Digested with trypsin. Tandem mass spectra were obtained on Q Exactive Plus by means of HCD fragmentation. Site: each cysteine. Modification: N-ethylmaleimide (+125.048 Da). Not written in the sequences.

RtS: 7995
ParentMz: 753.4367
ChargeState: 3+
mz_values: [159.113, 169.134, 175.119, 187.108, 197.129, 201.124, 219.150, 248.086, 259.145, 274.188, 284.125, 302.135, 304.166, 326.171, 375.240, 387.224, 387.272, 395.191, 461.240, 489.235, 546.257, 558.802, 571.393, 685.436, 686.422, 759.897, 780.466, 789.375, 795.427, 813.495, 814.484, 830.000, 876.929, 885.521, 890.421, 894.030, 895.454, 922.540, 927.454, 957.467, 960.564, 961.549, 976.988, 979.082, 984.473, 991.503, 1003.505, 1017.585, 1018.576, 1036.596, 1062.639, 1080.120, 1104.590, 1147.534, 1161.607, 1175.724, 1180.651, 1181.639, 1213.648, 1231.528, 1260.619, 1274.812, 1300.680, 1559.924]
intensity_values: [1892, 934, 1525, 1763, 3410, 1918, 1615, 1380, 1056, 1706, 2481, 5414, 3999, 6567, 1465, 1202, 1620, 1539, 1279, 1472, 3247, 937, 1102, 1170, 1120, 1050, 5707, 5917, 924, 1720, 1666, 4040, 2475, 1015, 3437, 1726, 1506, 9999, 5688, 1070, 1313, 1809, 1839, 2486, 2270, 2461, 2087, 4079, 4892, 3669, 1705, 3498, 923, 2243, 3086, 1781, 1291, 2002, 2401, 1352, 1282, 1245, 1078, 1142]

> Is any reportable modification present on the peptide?
Yes. Reportable: a heavy SILAC label on K14 and a heavy SILAC label on K21.

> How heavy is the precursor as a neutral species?
With 1.00728 as the proton mass, (m/z − 1.00728) × 3 = 2257.288 Da.

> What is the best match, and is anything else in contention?
VSDLGQVGEVVITK[+8.0142]DDTLLLK[+8.0142] (prob. 0.99)

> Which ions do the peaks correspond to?
159.113 -> a2 | 187.108 -> b2 | 284.125 -> b3-H2O | 302.135 -> b3 | 780.466 -> y14²⁺ | 830.000 -> y15²⁺ | 885.521 -> y16-NH3²⁺ | 894.030 -> y16²⁺ | 922.540 -> y17²⁺ | 979.082 -> y18²⁺ | 1036.596 -> y19²⁺ | 1062.639 -> y9 | 1080.120 -> y20²⁺ | 1175.724 -> y10 | 1559.924 -> y14

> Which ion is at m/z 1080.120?
mz=1080.120; ion=y20²⁺; description=the last 20 residues (SDLGQVGEVVITKDDTLLLK), charge 2+

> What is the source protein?
Heat shock protein 60A (Hsp60A, O02649), residues 335 to 355.